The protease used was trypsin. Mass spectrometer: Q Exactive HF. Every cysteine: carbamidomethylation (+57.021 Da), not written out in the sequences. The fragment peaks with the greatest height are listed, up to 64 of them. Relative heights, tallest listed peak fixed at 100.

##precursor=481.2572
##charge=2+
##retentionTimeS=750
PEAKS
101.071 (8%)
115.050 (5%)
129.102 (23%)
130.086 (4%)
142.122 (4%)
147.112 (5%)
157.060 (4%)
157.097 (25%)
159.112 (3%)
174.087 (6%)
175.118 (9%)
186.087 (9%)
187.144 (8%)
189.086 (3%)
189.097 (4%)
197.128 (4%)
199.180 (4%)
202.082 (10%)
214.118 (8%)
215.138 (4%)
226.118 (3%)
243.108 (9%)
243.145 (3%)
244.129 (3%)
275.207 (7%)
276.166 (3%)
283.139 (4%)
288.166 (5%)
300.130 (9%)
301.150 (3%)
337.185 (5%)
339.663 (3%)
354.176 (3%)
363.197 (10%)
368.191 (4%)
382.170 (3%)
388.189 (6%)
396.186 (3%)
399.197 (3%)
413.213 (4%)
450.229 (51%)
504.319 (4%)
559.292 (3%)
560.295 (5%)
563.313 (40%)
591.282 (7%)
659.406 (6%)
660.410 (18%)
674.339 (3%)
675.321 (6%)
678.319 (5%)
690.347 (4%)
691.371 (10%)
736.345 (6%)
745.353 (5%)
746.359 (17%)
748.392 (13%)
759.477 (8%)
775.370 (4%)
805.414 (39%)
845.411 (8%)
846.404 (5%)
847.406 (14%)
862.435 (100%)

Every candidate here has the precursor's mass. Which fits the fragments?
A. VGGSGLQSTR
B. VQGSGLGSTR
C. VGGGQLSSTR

C, i.e. VGGGQLSSTR. The counts of b and y ions that match are 9 for A, 4 for B and 12 for C.

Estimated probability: 99%
Matched peaks: 101.071 (immonium Q), 115.050 (GG internal), 129.102 (a2), 157.097 (b2), 175.118 (y1), 186.087 (GQ internal), 189.086 (ST internal), 214.118 (b3), 243.108 (GGQ internal), 276.166 (y2), 300.130 (GGGQ internal), 337.185 (y6-H2O 2+), 363.197 (y3), 382.170 (b5-NH3), 399.197 (b5), 450.229 (y4), 563.313 (y5), 674.339 (y6-NH3), 691.371 (y6), 748.392 (y7), 805.414 (y8), 845.411 (y9-NH3), 862.435 (y9)